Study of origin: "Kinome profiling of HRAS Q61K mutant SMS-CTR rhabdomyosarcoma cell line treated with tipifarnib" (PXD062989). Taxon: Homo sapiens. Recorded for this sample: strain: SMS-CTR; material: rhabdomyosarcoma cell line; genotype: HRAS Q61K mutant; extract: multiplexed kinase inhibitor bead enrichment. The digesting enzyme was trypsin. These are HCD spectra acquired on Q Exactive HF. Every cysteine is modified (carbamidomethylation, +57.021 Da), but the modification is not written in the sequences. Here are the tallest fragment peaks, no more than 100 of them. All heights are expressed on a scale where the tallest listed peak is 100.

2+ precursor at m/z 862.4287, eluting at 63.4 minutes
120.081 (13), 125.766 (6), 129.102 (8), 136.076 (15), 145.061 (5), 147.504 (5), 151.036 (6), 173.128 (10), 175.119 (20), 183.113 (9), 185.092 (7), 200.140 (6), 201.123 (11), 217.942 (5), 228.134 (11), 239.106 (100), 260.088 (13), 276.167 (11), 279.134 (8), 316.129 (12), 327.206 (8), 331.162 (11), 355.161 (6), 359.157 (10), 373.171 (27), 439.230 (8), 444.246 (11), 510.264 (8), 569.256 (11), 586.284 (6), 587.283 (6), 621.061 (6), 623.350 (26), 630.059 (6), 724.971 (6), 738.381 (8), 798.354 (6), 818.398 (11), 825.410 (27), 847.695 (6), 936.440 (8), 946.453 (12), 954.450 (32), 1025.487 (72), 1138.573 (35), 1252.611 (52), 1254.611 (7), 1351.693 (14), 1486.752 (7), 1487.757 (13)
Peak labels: 175.12 [y_1+], 276.17 [y_2+], 439.23 [y_3+], 510.26 [y_4+], 623.35 [y_5+], 738.38 [y_6+], 825.41 [y_7+], 954.45 [y_8+], 1025.49 [y_9+], 1138.57 [y_10+], 1252.61 [y_11+], 1351.69 [y_12+], 201.12 [b_2+], 373.17 [b_4+], 586.28 [b_6+], 936.44 [y_8-H2O+], 183.11 [b_2-H2O+], 355.16 [b_4-H2O+], 569.26 [b_6-NH3+], 173.13 [a_2+], 145.06 [int. SG], 200.14 [int. NL-CO], 228.13 [int. NL], 260.09 [int. SGD], 359.16 [int. SGDV], 136.08 [immonium Y]
Call: LSGDVNLAESDLAYTR
Chance of being right: 0.99
Competing matches: n/a
Precursor error: +0.2 ppm
Matched intensity: 62%
Protein's organism: Homo sapiens
Specificity: one end was not made by the enzyme